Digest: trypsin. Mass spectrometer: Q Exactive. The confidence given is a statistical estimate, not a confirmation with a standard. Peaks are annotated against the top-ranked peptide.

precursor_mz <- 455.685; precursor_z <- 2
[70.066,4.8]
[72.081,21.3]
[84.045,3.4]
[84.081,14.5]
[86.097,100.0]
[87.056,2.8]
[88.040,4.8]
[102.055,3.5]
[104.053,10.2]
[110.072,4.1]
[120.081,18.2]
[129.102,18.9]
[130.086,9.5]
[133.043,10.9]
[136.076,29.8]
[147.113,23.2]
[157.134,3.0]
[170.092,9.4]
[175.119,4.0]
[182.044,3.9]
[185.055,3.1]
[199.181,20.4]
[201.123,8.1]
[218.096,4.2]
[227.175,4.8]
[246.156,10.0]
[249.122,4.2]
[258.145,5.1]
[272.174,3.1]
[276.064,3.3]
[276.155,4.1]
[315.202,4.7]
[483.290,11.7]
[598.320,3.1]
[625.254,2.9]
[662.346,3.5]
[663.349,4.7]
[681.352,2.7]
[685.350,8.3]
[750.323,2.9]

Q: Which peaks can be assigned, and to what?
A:
147.11: y1
276.16: y2
750.32: y6
276.06: b2
129.10: y1-H2O
130.09: y1-NH3
258.15: y2-H2O
133.04: a1
84.05: immonium E-H2O
84.08: immonium K-NH3
86.10: immonium L/I
88.04: immonium D
102.06: immonium E
104.05: immonium M

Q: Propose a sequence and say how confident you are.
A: C(cam)DMLDEK (highly likely)

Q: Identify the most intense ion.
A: Ion: immonium L/I. m/z: 86.097. Corresponds to the immonium ion of leucine or isoleucine.

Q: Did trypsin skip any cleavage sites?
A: No site was missed.

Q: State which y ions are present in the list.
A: y1, y2 and y6.

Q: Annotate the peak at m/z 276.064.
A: The identity of the m/z 276.064 peak is b2: the first 2 residues (CD), charge 1+.